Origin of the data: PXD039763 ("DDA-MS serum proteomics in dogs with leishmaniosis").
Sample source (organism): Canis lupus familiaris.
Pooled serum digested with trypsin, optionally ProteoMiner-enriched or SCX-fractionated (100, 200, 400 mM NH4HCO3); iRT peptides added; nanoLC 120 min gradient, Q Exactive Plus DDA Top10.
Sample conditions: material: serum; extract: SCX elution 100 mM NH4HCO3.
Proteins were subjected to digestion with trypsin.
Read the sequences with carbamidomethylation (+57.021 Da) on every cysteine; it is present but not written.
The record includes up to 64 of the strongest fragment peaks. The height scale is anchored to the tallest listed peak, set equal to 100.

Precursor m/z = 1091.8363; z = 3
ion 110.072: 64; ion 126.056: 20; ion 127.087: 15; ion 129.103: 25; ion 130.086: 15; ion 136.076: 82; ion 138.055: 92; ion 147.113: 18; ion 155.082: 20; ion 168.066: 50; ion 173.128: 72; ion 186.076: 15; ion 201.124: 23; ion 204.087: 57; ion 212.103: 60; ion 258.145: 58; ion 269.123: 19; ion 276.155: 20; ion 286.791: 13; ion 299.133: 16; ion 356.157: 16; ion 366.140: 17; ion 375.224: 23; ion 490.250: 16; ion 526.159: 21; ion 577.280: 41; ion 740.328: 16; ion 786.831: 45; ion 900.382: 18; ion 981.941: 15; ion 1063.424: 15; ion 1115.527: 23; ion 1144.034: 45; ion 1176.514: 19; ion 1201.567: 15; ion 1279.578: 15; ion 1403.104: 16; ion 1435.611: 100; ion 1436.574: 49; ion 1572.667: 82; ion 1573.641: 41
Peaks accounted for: y1+ +K = 147.113; y2+ +E = 276.155; y3+ +V = 375.224; y4+ +D = 490.250; y5+ +S = 577.280; y7+ +CY = 900.382; y8+ +Y = 1063.424; y9+ +L = 1176.514; y12+ +GSD = 1435.611; y13+ +H = 1572.667; y13++ = 786.831; y23++ = 1279.578; y25++ +SC = 1403.104; b2+ +SL = 201.124; b3+ +G = 258.145; y1-H2O+ = 129.103; y1-NH3+ = 130.086; a2+ = 173.128; internal GP-CO = 127.087; internal GP = 155.082; internal PN = 212.103; internal GPN = 269.123; internal PNS = 299.133; internal GPNS = 356.157; internal CYSD = 526.159; H immonium = 110.072; Y immonium = 136.076
Proposed peptides:
  SLGPNSCSANGPGLYLIHGSDLYCYSDVEK [strong]
Modifications: only the fixed ones
Molecular formula: C141H213N37O49S2
Precursor error: +3.6 ppm
Bonds covered: 14 of 29
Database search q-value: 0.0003
Species: Canis lupus
Order not fixed by the main ion series: S1-L2, P4-N5, S6-C7, S8-I17, G19-D21, C24-Y25